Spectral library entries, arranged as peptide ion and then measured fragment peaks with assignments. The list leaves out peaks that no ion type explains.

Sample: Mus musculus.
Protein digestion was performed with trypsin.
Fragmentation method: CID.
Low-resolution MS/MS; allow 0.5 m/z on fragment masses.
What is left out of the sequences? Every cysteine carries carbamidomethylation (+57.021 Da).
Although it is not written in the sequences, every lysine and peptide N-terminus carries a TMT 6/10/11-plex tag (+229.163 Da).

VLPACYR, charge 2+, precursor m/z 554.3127
175.01/0.094 (y1)
301.20/0.137 (a1)
321.11/0.088 (y2-NH3)
329.18/0.347 (b1)
442.17/0.426 (b2)
539.32/0.115 (b3)
545.38/1.000 (precursor-H2O²⁺)
610.29/0.180 (b4)
752.34/0.123 (b5-H2O)
770.17/0.266 (b5)
779.25/0.603 (y6)
933.38/0.176 (b6)
Match probability: 95%

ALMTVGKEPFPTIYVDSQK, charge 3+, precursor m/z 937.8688
376.36/0.085 (y1)
545.36/0.105 (b3)
580.28/0.275 (b7²⁺)
591.30/0.527 (y3)
592.34/0.070 (y3+i)
631.27/0.111 (y9-H2O²⁺)
645.01/1.000 (b8²⁺)
646.31/0.133 (b4)
693.41/0.126 (b9²⁺)
706.22/0.207 (y4)
745.23/0.082 (b5)
762.52/0.120 (y11²⁺)
767.42/0.664 (b10²⁺)
802.28/0.065 (b6)
805.43/0.111 (y5)
856.92/0.060 (b12-H2O²⁺)
866.16/0.274 (b12²⁺)
922.31/0.117 (b13²⁺)
931.94/0.199 (precursor-H2O³⁺)
968.29/0.271 (y6)
969.29/0.123 (y6+i)
1004.37/0.285 (b14²⁺)
1005.98/0.119 (y13²⁺)
1034.10/0.195 (y14²⁺)
1054.09/0.326 (b15²⁺)
1081.41/0.110 (y7)
1083.52/0.105 (y15²⁺)
1111.40/0.955 (b16²⁺)
1134.26/0.174 (y16²⁺)
1199.86/0.129 (y17²⁺)
1209.58/0.082 (b18-H2O²⁺)
1218.71/0.070 (b18²⁺)
1256.37/0.144 (y18²⁺)
1279.57/0.464 (y9)
1280.58/0.188 (y9+i)
1288.83/0.147 (b8)
1523.69/0.266 (y11)
1524.69/0.288 (y11+i)
Match probability: 99%